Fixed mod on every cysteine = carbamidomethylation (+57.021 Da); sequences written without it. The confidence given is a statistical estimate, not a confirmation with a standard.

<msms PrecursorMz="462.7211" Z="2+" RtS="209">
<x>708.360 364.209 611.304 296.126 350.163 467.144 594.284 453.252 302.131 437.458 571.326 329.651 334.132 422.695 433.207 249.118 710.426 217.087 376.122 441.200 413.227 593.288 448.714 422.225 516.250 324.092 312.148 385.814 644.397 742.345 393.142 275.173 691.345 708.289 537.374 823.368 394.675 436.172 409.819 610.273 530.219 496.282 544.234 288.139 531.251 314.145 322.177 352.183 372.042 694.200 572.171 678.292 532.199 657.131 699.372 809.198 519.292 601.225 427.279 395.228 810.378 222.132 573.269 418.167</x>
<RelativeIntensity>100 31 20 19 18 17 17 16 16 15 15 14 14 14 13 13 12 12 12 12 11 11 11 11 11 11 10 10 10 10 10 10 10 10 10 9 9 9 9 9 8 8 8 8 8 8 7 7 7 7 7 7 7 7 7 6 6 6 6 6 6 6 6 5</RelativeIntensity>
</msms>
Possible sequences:
#1 TDPDTFTK: very high
PTMs: none; Elemental formula: C40H61N9O16; Share of listed intensity explained: 26%; Bonds covered: 5 of 7; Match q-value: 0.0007; Protein: Extracellular solute-binding protein family 3 (Cthe_1570, A3DFR7); Observed mass: 923.428 Da; Residues the ladder does not order: F6-K8
Assigned peaks: y6 708.360; y5 611.304; b3-H2O 296.126; y5-NH3 594.284; y5-H2O 593.288; y7 823.368; b5 530.219; y4 496.282; y3 395.228

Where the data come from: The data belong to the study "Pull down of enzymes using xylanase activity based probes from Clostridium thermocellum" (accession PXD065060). The origin of the sample is Acetivibrio thermocellus DSM 2360. Experimental condition: strain: DSM 2360; material: secretome; medium: MTC medium with cellobiose. The proteins were cleaved with trypsin. The data come from timsTOF HT.